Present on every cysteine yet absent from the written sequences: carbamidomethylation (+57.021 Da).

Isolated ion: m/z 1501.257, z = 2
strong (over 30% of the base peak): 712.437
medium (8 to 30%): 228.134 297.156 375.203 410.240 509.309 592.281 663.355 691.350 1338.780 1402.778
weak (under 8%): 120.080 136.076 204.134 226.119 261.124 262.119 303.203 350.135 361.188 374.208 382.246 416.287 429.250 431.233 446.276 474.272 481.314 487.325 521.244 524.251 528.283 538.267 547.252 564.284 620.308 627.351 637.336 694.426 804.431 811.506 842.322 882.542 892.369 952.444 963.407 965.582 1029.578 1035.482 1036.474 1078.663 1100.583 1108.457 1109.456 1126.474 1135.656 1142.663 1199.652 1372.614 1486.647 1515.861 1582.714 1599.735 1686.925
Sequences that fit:
  LNFVYADETFN[+0.9840]GNIPYLM[+15.9949]AVPQALVGK, fairly high
Mods: deamidation on N11 and oxidation on M18 | Theoretical neutral mass: 3000.4943 Da | Measured neutral mass: 3000.499 Da
Matched peaks: 712.437 y7; 1402.778 y13; 375.203 b3; 691.350 b6-NH3; 410.240 PQAL internal; 509.309 PQALV internal; 1338.780 y13-CH4SO; 228.134 b2; 297.156 PQA internal; 592.281 PYLM[+15.9949]A internal; 487.325 y5; 303.203 y3; 226.119 PQ internal; 416.287 y4; 361.188 NFV internal; 882.542 y9; 811.506 y8; 204.134 y2; 474.272 b4; 1029.578 y10; 521.244 PYLM[+15.9949] internal; 1599.735 b14; 374.208 IPY internal; 262.119 NF internal; 261.124 PY internal; 446.276 a4; 1142.663 y11; 965.582 y10-CH4SO; 1515.861 y14; 524.251 NFVY internal; 952.444 b8; 1078.663 y11-CH4SO; 620.308 b5-NH3; 637.336 b5; 1582.714 b14-NH3; 350.135 YAD internal; 136.076 immonium Y; 1686.925 y16; 431.233 LM[+15.9949]AV internal; 1036.474 b9-NH3; 1486.647 b13; 1035.482 b9-H2O; 120.080 immonium F; 1372.614 b12

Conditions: Sample organism: Prevotella intermedia ATCC 25611 = DSM 20706. Conditions of this sample: strain: ATCC 25611. Protein cleavage by trypsin. The peptides were measured on Orbitrap Fusion Lumos.